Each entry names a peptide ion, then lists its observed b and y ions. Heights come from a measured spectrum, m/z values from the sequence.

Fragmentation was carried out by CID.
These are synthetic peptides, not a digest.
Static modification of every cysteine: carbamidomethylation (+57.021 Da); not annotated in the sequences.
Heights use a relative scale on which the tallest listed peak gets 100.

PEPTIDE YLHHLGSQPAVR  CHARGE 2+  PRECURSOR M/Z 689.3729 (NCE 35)
```text
(277.15 1) = b2
(345.22 1) = y3
(414.21 31) = b3
(414.24 31) = y8 2+
(442.28 19) = y4
(468.74 1) = b8 2+
(482.77 16) = y9 2+
(517.26 1) = b9 2+
(551.27 100) = b4
(551.30 100) = y10 2+
(552.78 11) = b10 2+
(570.34 10) = y5
(602.32 2) = b11 2+
(607.84 8) = y11 2+
(657.37 18) = y6
(664.36 48) = b5
(714.39 90) = y7
(721.38 8) = b6
(808.41 3) = b7
(827.47 58) = y8
(936.47 14) = b8
(964.53 63) = y9
(1101.59 2) = y10
(1104.56 1) = b10
(1203.63 8) = b11
```

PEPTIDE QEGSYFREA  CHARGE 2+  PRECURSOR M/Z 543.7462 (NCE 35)
```text
(219.10 2) = y2
(258.11 8) = b2
(315.13 2) = b3
(343.17 4) = y5 2+
(375.20 47) = y3
(386.68 2) = y6 2+
(402.16 3) = b4
(415.20 7) = y7 2+
(434.70 1) = b7 2+
(479.72 1) = y8 2+
(499.22 9) = b8 2+
(522.27 100) = y4
(565.23 2) = b5
(685.33 52) = y5
(712.29 1) = b6
(772.36 6) = y6
(829.38 31) = y7
(868.39 1) = b7
(958.43 1) = y8
(997.44 1) = b8
```

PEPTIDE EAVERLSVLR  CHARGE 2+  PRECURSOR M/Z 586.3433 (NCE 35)
```text
(175.12 13) = y1
(201.09 5) = b2
(288.20 7) = y2
(294.20 1) = y5 2+
(300.16 2) = b3
(349.70 1) = b6 2+
(372.25 53) = y6 2+
(387.27 6) = y3
(393.21 1) = b7 2+
(429.20 2) = b4
(436.77 4) = y7 2+
(442.75 1) = b8 2+
(474.30 23) = y4
(486.30 6) = y8 2+
(499.29 1) = b9 2+
(521.82 100) = y9 2+
(587.39 1) = y5
(698.38 3) = b6
(743.49 1) = y6
(785.42 6) = b7
(872.53 1) = y7
(884.48 17) = b8
(971.60 1) = y8
(997.57 36) = b9
```

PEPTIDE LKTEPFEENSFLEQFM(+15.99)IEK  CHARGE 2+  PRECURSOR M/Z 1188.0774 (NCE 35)
```text
(343.23 1) = b3
(389.24 10) = y3
(472.28 38) = b4
(536.27 17) = y4
(569.33 4) = b5
(644.32 1) = y10 2+
(683.34 25) = y5
(701.34 1) = y11 2+
(716.40 8) = b6
(718.36 1) = b12 2+
(782.88 3) = b13 2+
(811.40 34) = y6
(830.38 4) = y13 2+
(845.44 24) = b7
(920.44 36) = b15 2+
(940.44 55) = y7
(952.44 77) = y15 2+
(974.48 32) = b8
(993.96 15) = b16 2+
(1016.96 7) = y16 2+
(1050.50 4) = b17 2+
(1053.53 50) = y8
(1067.49 12) = y17 2+
(1088.53 28) = b9
(1115.02 12) = b18 2+
(1131.54 10) = y18 2+
(1175.56 8) = b10
(1200.60 23) = y9
(1287.63 39) = y10
(1322.63 32) = b11
(1401.67 49) = y11
(1435.71 38) = b12
(1530.71 47) = y12
(1564.75 46) = b13
(1659.76 17) = y13
(1692.81 26) = b14
(1806.83 6) = y14
(1839.88 58) = b15
(1903.88 100) = y15
(1986.92 9) = b16
```

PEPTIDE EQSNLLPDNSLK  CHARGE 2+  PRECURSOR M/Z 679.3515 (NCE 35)
```text
(258.11 1) = b2
(260.20 1) = y2
(337.18 1) = y6 2+
(345.14 1) = b3
(347.23 1) = y3
(459.18 1) = b4
(461.27 7) = y4
(550.80 2) = y10 2+
(572.27 7) = b5
(576.30 1) = y5
(614.83 1) = y11 2+
(673.35 100) = y6
(685.35 4) = b6
(782.40 1) = b7
(786.44 41) = y7
(897.43 1) = b8
(899.52 6) = y8
(1011.47 1) = b9
(1013.56 2) = y9
(1098.51 1) = b10
(1100.59 7) = y10
(1211.59 1) = b11
(1228.65 1) = y11
```

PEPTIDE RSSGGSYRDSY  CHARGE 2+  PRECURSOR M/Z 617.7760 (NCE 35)
```text
(182.08 1) = y1
(223.11 1) = b5 2+
(244.14 1) = b2
(269.11 2) = y2
(331.17 1) = b3
(348.16 1) = b7 2+
(352.16 1) = y5 2+
(384.14 1) = y3
(388.19 1) = b4
(395.67 1) = y6 2+
(424.18 1) = y7 2+
(426.21 11) = b8 2+
(445.22 3) = b5
(452.69 1) = y8 2+
(483.72 100) = b9 2+
(496.21 1) = y9 2+
(527.24 10) = b10 2+
(532.25 7) = b6
(540.24 1) = y4
(695.31 11) = b7
(703.30 1) = y5
(790.34 1) = y6
(847.36 2) = y7
(851.41 1) = b8
(904.38 3) = y8
(966.44 1) = b9
(991.41 7) = y9
(1053.47 1) = b10
(1078.44 10) = y10
```

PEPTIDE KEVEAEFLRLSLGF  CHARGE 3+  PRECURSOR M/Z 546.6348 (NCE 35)
```text
(166.09 7) = y1
(223.11 24) = y2
(258.14 1) = b2
(279.15 1) = b5 2+
(336.19 15) = y3
(343.67 1) = b6 2+
(346.71 1) = y6 2+
(357.21 1) = b3
(403.25 1) = y7 2+
(417.21 2) = b7 2+
(423.22 4) = y4
(473.75 4) = b8 2+
(476.78 4) = y8 2+
(486.26 1) = b4
(536.31 6) = y5
(551.80 1) = b9 2+
(557.29 1) = b5
(576.82 1) = y10 2+
(608.34 14) = b10 2+
(641.35 1) = y11 2+
(651.86 41) = b11 2+
(686.34 3) = b6
(692.41 5) = y6
(708.40 100) = b12 2+
(736.91 93) = b13 2+
(755.40 1) = y13 2+
(805.49 2) = y7
(833.40 2) = b7
(946.49 1) = b8
(952.56 1) = y8
(1102.59 1) = b9
(1215.67 1) = b10
```

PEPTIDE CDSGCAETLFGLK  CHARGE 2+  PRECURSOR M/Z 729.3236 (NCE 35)
```text
(260.20 8) = y2
(276.06 26) = b2
(317.22 41) = y3
(363.10 18) = b3
(404.23 1) = y7 2+
(420.12 13) = b4
(439.75 2) = y8 2+
(464.29 54) = y4
(548.28 5) = y10 2+
(577.37 29) = y5
(580.15 33) = b5
(591.79 7) = y11 2+
(649.31 8) = y12 2+
(651.19 23) = b6
(678.42 73) = y6
(780.23 27) = b7
(807.46 62) = y7
(878.50 100) = y8
(881.28 17) = b8
(994.36 20) = b9
(1038.53 35) = y9
(1095.55 53) = y10
(1141.43 27) = b10
(1182.58 94) = y11
(1198.45 10) = b11
(1297.61 4) = y12
(1311.53 38) = b12
```